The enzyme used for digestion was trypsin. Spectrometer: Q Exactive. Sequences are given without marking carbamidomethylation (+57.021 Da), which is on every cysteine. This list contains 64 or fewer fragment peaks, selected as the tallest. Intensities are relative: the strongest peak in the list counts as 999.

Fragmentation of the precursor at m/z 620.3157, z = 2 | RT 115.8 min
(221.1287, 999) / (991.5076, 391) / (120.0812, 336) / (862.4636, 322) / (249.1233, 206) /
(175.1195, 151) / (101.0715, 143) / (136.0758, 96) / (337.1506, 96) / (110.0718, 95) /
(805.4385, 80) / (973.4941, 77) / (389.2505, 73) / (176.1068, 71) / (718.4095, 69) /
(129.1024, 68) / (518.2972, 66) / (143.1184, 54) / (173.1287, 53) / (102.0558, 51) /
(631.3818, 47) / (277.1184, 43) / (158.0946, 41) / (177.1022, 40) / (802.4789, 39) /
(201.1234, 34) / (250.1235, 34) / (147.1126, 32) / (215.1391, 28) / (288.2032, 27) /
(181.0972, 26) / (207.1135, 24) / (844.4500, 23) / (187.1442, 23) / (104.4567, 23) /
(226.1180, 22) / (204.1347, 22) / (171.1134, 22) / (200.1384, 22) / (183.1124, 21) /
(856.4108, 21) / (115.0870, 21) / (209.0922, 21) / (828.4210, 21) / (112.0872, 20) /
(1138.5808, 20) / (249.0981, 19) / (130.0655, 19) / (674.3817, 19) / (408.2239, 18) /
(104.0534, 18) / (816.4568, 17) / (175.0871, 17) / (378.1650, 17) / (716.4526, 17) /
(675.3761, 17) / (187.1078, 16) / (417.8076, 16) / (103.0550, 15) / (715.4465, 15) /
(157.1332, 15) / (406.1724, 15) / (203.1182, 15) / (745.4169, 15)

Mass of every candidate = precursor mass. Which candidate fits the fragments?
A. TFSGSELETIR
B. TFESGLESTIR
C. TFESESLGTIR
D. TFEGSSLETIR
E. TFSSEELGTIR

TFEGSSLETIR, listed as D. Count of matched b and y ions: 8 for A, 9 for B, 8 for C, 12 for D and 6 for E.

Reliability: 0.99
Labelled peaks: 175.12 is y1 | 288.20 is y2 | 389.25 is y3 | 518.30 is y4 | 631.38 is y5 | 718.41 is y6 | 805.44 is y7 | 862.46 is y8 | 991.51 is y9 | 1138.58 is y10 | 249.12 is b2 | 378.17 is b3 | 158.09 is y1-NH3 | 844.45 is y8-H2O | 973.49 is y9-H2O | 221.13 is a2 | 173.13 is SL-CO internal | 183.11 is SL-H2O internal | 187.14 is TI-CO internal | 201.12 is SL internal | 215.14 is TI internal | 277.12 is FE internal | 102.06 is imm. E | 112.09 is imm. R-NH3 | 120.08 is imm. F